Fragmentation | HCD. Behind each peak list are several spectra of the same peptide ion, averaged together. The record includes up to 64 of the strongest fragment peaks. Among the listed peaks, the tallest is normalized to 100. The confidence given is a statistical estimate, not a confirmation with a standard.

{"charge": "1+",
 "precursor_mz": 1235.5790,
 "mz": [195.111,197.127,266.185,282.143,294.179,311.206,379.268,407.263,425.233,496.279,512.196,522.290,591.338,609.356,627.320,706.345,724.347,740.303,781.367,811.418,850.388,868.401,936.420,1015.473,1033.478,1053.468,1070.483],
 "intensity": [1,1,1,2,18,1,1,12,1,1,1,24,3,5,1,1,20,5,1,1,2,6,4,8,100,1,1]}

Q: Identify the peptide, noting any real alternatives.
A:
1. TTPPVLDSDGSF	very high, 99%

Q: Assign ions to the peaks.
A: 512.20 [y5], 740.30 [y7], 936.42 [y9], 1033.48 [y10], 496.28 [b5], 609.36 [b6], 811.42 [b8], 1070.48 [b11], 1015.47 [y10-H2O], 591.34 [b6-H2O], 195.11 [internal PP], 197.13 [internal PV], 294.18 [internal PPV], 407.26 [internal PPVL], 425.23 [internal PVLD], 522.29 [internal PPVLD]

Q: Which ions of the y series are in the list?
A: y5, y7, y9 and y10.